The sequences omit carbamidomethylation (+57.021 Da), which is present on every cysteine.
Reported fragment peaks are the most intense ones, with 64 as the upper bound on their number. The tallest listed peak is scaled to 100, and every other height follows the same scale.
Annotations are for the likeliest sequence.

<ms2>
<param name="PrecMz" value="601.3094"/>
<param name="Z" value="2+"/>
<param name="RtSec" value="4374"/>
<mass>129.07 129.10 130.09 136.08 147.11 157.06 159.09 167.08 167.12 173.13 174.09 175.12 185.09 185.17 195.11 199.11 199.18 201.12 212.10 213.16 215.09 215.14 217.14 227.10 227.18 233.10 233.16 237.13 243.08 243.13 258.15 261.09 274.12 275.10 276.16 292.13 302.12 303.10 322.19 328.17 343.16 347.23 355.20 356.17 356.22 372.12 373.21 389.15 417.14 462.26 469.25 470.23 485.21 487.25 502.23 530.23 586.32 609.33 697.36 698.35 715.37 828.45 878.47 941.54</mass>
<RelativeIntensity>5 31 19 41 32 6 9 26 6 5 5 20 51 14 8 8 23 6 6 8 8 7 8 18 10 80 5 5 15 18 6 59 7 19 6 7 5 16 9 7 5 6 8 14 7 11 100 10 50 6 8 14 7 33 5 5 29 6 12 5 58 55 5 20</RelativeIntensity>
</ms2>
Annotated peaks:
m/z 147.11: y1 +K
m/z 276.16: y2 +E
m/z 373.21: y3 +P
m/z 586.32: y5 +VN
m/z 828.45: y7 +IE
m/z 941.54: y8 +I
m/z 261.09: b2 +EM
m/z 129.10: y1-18
m/z 130.09: y1-17
m/z 258.15: y2-18
m/z 355.20: y3-18
m/z 470.23: y4-17
m/z 698.35: y6-17
m/z 243.08: b2-18
m/z 356.17: b3-18
m/z 469.25: b4-18
m/z 697.36: b6-18
m/z 233.10: a2
m/z 199.11: internal PE-28
m/z 199.18: internal II-28
m/z 212.10: internal NP
m/z 215.14: internal IE-28
m/z 227.10: internal PE
m/z 227.18: internal II
m/z 243.13: internal IE
m/z 343.16: internal EVN
m/z 356.22: internal IIE
Candidates, best first:
1. EMIIEVNPEK [0.90]
Bond coverage: 6 of 9
Protein's organism: Bombyx mori
Residues whose order the peaks leave open: E1-M2, I4-E5, V6-N7

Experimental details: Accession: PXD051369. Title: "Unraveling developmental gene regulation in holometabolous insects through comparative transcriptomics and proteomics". Source species: Bombyx mori. The sample: material: whole animal; time: egg, freshly laid (white); stage: egg. Proteolytic enzyme: trypsin. The peptide ions were fragmented by HCD; the mass spectrometer was Orbitrap Exploris 480.